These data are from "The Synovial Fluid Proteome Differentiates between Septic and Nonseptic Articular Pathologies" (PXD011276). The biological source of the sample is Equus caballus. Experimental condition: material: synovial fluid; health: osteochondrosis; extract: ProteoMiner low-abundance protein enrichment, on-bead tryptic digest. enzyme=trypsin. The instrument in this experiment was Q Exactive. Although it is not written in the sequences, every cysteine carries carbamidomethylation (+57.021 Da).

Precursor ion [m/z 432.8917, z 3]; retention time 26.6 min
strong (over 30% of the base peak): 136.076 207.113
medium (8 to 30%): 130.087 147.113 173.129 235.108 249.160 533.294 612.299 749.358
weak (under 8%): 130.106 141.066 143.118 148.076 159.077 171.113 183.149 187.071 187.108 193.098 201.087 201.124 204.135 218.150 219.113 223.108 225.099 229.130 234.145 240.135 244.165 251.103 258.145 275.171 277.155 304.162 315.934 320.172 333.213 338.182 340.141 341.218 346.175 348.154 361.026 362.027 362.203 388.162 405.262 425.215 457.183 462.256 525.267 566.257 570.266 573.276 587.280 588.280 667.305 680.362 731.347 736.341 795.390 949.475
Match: AYISIHSYSQK
Assignment confidence: very high, 99%
Alternative assignments: n/a
Modified residues: none; Calculated mass: 1295.6510 Da; Precursor mass error: +1.7 ppm; Protein: Carboxypeptidase B2 (CPB2, A0A5F5PLV2); Position in protein: 305-315; Protein's organism: Equus caballus; Residues the ladder does not order: A1-Y2, S4-I5
Fragment matches:
y1-17: 130.087
Imm-Y: 136.076
y1: 147.113
int. IS-28: 173.129
int. IS: 201.124
a2: 207.113
int. SY-28: 223.108
int. HS: 225.099
b2: 235.108
int. YI-28: 249.160
int. SY: 251.103
y2-17: 258.145
y2: 275.171
int. YI: 277.155
int. SIH-18: 320.172
int. SIH: 338.182
y3: 362.203
int. HSY: 388.162
int. SIHS: 425.215
y4: 525.267
y5: 612.299
y6-18: 731.347
y6: 749.358
y8: 949.475
Another precursor seems to contribute: ADFAEVSK/2 at m/z 433.72, with b2 187.071, y2 234.145, y3 333.213, y4 462.256, y5 533.294, y6 680.362, y7 795.390